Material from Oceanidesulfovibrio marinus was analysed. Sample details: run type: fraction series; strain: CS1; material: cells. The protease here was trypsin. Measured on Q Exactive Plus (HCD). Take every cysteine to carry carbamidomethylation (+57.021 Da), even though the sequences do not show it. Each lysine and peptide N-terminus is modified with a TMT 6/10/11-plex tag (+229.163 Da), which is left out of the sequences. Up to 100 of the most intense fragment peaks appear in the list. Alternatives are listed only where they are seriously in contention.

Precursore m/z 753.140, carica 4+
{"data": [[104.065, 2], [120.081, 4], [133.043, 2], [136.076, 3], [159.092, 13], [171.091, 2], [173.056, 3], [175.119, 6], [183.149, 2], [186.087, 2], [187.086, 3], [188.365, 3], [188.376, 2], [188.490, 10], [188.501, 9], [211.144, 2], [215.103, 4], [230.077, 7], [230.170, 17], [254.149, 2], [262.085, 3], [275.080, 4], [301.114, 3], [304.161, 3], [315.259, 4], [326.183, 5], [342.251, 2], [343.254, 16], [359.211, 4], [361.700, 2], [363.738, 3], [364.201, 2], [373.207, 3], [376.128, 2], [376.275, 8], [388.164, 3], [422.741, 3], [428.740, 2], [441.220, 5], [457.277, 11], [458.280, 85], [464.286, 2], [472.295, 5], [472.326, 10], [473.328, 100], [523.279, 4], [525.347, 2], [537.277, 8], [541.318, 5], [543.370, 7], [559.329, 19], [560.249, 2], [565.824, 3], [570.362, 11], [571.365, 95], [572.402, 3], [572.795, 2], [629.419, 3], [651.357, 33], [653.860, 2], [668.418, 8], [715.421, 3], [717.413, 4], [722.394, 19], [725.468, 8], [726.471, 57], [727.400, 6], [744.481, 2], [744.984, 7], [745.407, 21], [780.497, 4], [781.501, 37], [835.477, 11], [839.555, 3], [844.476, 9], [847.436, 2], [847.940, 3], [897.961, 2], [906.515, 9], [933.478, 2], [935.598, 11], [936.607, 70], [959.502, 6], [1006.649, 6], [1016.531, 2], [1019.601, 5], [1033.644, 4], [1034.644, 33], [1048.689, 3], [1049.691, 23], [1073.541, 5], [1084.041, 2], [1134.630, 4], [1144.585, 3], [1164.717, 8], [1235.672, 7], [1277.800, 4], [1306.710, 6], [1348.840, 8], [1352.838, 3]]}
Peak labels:
ion	m/z
y(1) +R	175.119
y(2) +E	304.161
y(3) +H	441.220
y(5) +PI	651.357
y(5) 2+	326.183
y(6) +A	722.394
y(6) 2+	361.700
y(7) +L	835.477
y(8) +A	906.515
y(9) +L	1019.601
y(10) +D	1134.630
y(11) +T	1235.672
y(12) +A	1306.710
y(12) 2+	653.860
y(15) 2+ +CNL	847.436
y(16) 2+ +T	897.961
y(17) 2+ +A	933.478
b(1) +E	359.211
b(2) +L	472.295
b(3) +S	559.329
b(4) +W	745.407
b(5) +V	844.476
b(6) +D	959.502
b(7) +G	1016.531
b(8) +G	1073.541
b(9) +A	1144.585
y(4)-NH3	537.277
b(3)-H2O	541.318
b(4)-H2O	727.400
a(4)	717.413
int(GGA)	186.087
int(DGG)	230.077
int(DGGA)	301.114
int(TCN)	376.128
int(CNL)	388.164
Imm-C(cam)	133.043
Imm-W	159.092
cleaved tag	230.170
y(15) 2+ iso1	847.940
ID: ELSWVDGGAATCNLATDLALAPIHER
Confidence: secure, 99%
Modified residues: only the fixed ones
Calculated monoisotopic mass: 3008.5229 Da
Share of listed intensity explained: 27%
Bond coverage: 22 of 25
Measured neutral mass: 3008.531 Da
Termini: one end was not made by the enzyme
Order not fixed by the main ion series: C12-L14, P22-I23